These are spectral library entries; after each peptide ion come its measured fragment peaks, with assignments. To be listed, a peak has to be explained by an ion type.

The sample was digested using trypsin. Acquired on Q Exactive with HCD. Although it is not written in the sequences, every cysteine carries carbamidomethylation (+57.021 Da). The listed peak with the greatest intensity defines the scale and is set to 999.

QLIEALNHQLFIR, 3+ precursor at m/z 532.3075
110.072 Th, 999 imm(H)
676.413 Th, 957 y5
175.119 Th, 864 y1
548.361 Th, 766 y4
224.139 Th, 698 b2-H2O
214.155 Th, 681 a2
813.471 Th, 624 y6
407.240 Th, 590 y6++
243.133 Th, 514 internal IE
120.081 Th, 509 imm(F)
435.271 Th, 464 y3
556.320 Th, 447 y9++
157.133 Th, 421 internal AL-CO
927.514 Th, 398 y7
314.171 Th, 393 internal IEA
620.843 Th, 368 y10++
201.087 Th, 363 internal EA
611.836 Th, 352 y10-H2O++
464.262 Th, 338 y7++
215.139 Th, 327 internal IE-CO
242.150 Th, 309 b2
537.302 Th, 285 b5-H2O
185.128 Th, 284 internal AL
455.747 Th, 234 y7-NH3++
288.202 Th, 232 y2
466.266 Th, 217 b4-H2O
338.208 Th, 208 b3-NH3
225.123 Th, 192 b2-NH3
547.804 Th, 182 y9-NH3++
659.392 Th, 182 y5-NH3
526.302 Th, 177 precursor-H2O+++
P(correct): 0.99

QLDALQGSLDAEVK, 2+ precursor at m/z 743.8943
129.102 Th, 999 y1-H2O
340.150 Th, 862 b3-NH3
214.155 Th, 799 a2
411.187 Th, 776 b4-NH3
818.426 Th, 733 y8
147.113 Th, 630 y1
929.458 Th, 563 y9-NH3
246.181 Th, 443 y2
225.123 Th, 431 b2-NH3
446.261 Th, 424 y4
242.150 Th, 400 b2
300.154 Th, 327 internal LDA
130.086 Th, 319 y1-NH3
946.479 Th, 307 y9
187.071 Th, 284 internal DA
339.167 Th, 262 b3-H2O
410.205 Th, 253 b4-H2O
1059.577 Th, 246 y10
428.215 Th, 237 b4
1245.632 Th, 232 y12
357.175 Th, 230 b3
734.889 Th, 220 precursor-H2O++
185.128 Th, 197 internal AL
561.289 Th, 186 y5
224.139 Th, 169 b2-H2O
157.133 Th, 161 internal AL-CO
523.287 Th, 147 b5-H2O
761.405 Th, 142 y7
201.123 Th, 136 internal SL
357.213 Th, 130 y3-H2O
P(correct): 0.99

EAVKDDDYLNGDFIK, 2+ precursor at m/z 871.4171
129.102 Th, 999 y1-H2O
201.087 Th, 407 b2
147.113 Th, 316 y1
120.081 Th, 283 imm(F)
1314.587 Th, 239 y11
130.086 Th, 191 y1-NH3
136.076 Th, 170 imm(Y)
721.842 Th, 147 y12++
407.265 Th, 145 y3
260.196 Th, 125 y2
228.170 Th, 122 internal VK
579.315 Th, 119 y5
173.092 Th, 114 a2
693.357 Th, 112 y6
1442.682 Th, 106 y12
183.076 Th, 90 b2-H2O
862.409 Th, 88 precursor-H2O++
969.502 Th, 86 y8
1199.562 Th, 77 y10
806.439 Th, 77 y7
525.268 Th, 59 b5-H2O
1084.534 Th, 58 y9
287.098 Th, 53 internal NGD
1335.563 Th, 53 b12
755.318 Th, 49 b7-H2O
300.154 Th, 47 b3
771.374 Th, 40 y13++
640.294 Th, 38 b6-H2O
1297.564 Th, 38 y11-NH3
434.166 Th, 37 internal NGDF
543.277 Th, 37 b5
1296.579 Th, 34 y11-H2O
P(correct): 0.99

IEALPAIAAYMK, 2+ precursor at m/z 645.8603
243.134 Th, 999 b2
314.171 Th, 785 b3
215.139 Th, 437 a2
864.464 Th, 405 y8
136.076 Th, 270 imm(Y)
104.053 Th, 172 imm(M)
424.255 Th, 153 internal PAIAA
169.097 Th, 150 internal PA
157.133 Th, 143 internal AL-CO
282.181 Th, 128 internal ALP
129.102 Th, 124 y1-H2O
353.218 Th, 122 internal ALPA
587.318 Th, 119 internal PAIAAY
583.289 Th, 100 y5
441.215 Th, 97 y3
512.254 Th, 93 y4
147.113 Th, 88 y1
201.087 Th, 81 internal EA
278.154 Th, 80 y2
696.375 Th, 75 y6
432.735 Th, 71 y8++
1048.586 Th, 66 y10
102.055 Th, 65 imm(E)
185.128 Th, 62 internal AL
141.102 Th, 61 internal PA-CO
306.144 Th, 49 internal AAY
767.411 Th, 47 y7
130.086 Th, 37 y1-NH3
P(correct): 0.99

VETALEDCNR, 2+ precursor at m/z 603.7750
201.123 Th, 999 a2
229.118 Th, 806 b2
693.261 Th, 697 y5
978.428 Th, 606 y8
806.345 Th, 600 y6
564.218 Th, 388 y4
449.192 Th, 386 y3
86.097 Th, 340 imm(L/I)
877.380 Th, 330 y7
175.119 Th, 245 y1
173.092 Th, 220 internal TA
145.097 Th, 209 internal TA-CO
102.055 Th, 188 imm(E)
312.154 Th, 178 b3-H2O
330.165 Th, 170 b3
383.191 Th, 113 b4-H2O
84.045 Th, 86 imm(E-H2O)
213.087 Th, 78 internal ET-H2O
1107.471 Th, 73 y9
675.250 Th, 73 y5-H2O
284.124 Th, 62 internal ETA-H2O
286.176 Th, 58 internal TAL
289.161 Th, 58 y2
157.133 Th, 57 internal AL-CO
243.133 Th, 57 internal LE
403.676 Th, 55 y6++
302.135 Th, 55 internal ETA
1089.458 Th, 47 y9-H2O
547.191 Th, 46 y4-NH3
185.128 Th, 45 internal AL
155.081 Th, 43 internal TA-H2O
231.097 Th, 42 internal ET
215.139 Th, 40 internal LE-CO
401.203 Th, 39 b4
432.165 Th, 39 y3-NH3
415.218 Th, 35 internal ETAL
480.713 Th, 35 y8-H2O++
961.396 Th, 32 y8-NH3
268.165 Th, 31 internal TAL-H2O
789.320 Th, 31 y6-NH3
960.415 Th, 30 y8-H2O
158.092 Th, 30 y1-NH3
P(correct): 0.99